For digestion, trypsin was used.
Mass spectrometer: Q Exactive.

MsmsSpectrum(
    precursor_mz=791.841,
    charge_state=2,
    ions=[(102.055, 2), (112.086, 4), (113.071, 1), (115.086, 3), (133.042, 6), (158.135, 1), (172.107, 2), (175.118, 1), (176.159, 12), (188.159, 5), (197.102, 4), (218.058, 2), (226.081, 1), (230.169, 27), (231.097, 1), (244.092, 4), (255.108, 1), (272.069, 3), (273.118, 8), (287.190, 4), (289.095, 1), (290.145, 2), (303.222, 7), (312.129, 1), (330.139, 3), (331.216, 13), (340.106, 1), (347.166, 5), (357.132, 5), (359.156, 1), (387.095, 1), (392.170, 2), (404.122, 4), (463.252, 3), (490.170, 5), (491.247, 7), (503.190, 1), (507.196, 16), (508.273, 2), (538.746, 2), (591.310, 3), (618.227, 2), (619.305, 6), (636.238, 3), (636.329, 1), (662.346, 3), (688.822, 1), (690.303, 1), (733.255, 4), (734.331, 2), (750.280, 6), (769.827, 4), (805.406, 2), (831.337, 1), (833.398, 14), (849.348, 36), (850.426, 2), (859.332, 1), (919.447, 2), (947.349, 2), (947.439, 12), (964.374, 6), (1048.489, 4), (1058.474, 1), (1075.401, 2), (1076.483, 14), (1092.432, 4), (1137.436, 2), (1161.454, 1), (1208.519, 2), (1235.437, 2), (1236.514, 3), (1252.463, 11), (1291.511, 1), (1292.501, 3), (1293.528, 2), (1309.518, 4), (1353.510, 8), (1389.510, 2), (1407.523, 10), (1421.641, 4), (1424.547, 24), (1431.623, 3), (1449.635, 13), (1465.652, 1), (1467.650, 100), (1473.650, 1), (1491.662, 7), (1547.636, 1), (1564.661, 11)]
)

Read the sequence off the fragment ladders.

Precursor m/z 791.841, charge 2+, neutral mass 1581.667 Da.

y ions, from the C-terminus, starting at water plus a proton (19.018):
y2 290.145: +271.127 = a gap (could be D + R, in either order)
y3 347.166: +57.021 = G
y4 507.196: +160.030 = C(+57.02)
y5 636.238: +129.042 = E
y6 750.280: +114.042 = N
y7 849.348: +99.068 = V
y8 964.374: +115.026 = D
y9 1092.432: +128.058 = Q
y10 1252.463: +160.031 = C(+57.02)
The last y ion falls 330.21 short of MH+, which corresponds to T with the terminal +229.16

Take a proton (1.007) as the start and read the b series from the N-terminus:
b1 331.216: +330.209 = T with the terminal +229.16
b2 491.247: +160.031 = C(+57.02)
b3 619.305: +128.058 = Q
b4 734.331: +115.026 = D
b5 833.398: +99.067 = V
b6 947.439: +114.041 = N
b7 1076.483: +129.044 = E
b8 1236.514: +160.031 = C(+57.02)
b9 1293.528: +57.014 = G
b10 1449.635: +156.107 = R
Whole peptide (MH+, less water) minus the last b ion: 115.03 = D

For the matched peptide, (+229.16)-TC(+57.02)QDVNEC(+57.02)GRD, the calculated mass is 1581.671 Da.

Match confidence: confident, 99%
What each peak is: 102.055: imm. E, 112.086: imm. R-NH3, 133.042: imm. C(cam), 218.058: internal C(+57.02)G, 230.169: intact tag, 244.092: internal QD, 273.118: y2-NH3, 289.095: internal C(+57.02)Q, 290.145: y2, 303.222: a1, 330.139: y3-NH3, 331.216: b1, 347.166: y3, 404.122: internal C(+57.02)QD, 463.252: a2, 490.170: y4-NH3, 491.247: b2, 503.190: internal C(+57.02)QDV, 507.196: y4, 591.310: a3, 618.227: y5-H2O, 619.305: b3, 636.238: y5, 733.255: y6-NH3, 734.331: b4, 750.280: y6, 805.406: a5, 831.337: y7-H2O, 833.398: b5, 849.348: y7, 919.447: a6, 947.349: y8-NH3, 947.439: b6, 964.374: y8, 1048.489: a7, 1058.474: b7-H2O, 1075.401: y9-NH3, 1076.483: b7, 1092.432: y9, 1208.519: a8, 1235.437: y10-NH3, 1236.514: b8, 1252.463: y10, 1293.528: b9, 1421.641: a10, 1431.623: b10-H2O, 1449.635: b10